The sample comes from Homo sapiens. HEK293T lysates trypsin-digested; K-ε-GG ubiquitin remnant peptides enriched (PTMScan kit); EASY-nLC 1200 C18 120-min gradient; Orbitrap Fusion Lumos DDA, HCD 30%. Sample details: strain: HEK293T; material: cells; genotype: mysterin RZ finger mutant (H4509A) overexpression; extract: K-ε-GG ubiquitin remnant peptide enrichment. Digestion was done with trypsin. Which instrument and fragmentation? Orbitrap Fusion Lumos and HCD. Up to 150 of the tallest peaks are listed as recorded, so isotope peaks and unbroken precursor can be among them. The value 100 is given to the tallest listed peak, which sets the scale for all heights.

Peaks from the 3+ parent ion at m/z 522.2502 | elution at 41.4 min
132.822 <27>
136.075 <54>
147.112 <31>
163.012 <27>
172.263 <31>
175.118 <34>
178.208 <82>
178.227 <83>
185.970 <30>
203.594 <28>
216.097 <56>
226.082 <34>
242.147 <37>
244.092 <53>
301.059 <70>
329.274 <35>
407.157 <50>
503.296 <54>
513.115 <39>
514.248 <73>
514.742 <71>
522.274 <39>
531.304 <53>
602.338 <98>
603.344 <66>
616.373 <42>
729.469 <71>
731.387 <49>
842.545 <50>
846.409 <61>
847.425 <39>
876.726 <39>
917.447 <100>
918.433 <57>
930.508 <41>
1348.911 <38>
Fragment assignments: 175.118 is y(1) +R | 531.304 is y(3) +NK(gg) | 602.338 is y(4) +A | 731.387 is y(5) +E | 846.409 is y(6) +D | 917.447 is y(7) +A | 244.092 is b(2) +NE | 407.157 is b(3) +Y | 514.248 is y(8)-H2O++ | 514.742 is y(8)-NH3++ | 226.082 is b(2)-H2O | 216.097 is a(2) | 136.075 is immonium Y | 603.344 is y(4) 13C
Possible sequences:
- NEYLQADEANK(gg)R, 0.99
PTMs: a diglycine remnant of ubiquitin on K11
Molecular formula: C64H101N21O25
Calculated mass: 1563.7277 Da
Precursor mass error: +0.7 ppm
Share of listed intensity explained: 46%
Backbone bonds with an ion: 8 of 11
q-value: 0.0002
Protein's organism: Homo sapiens
Precursor neutral mass: 1563.729 Da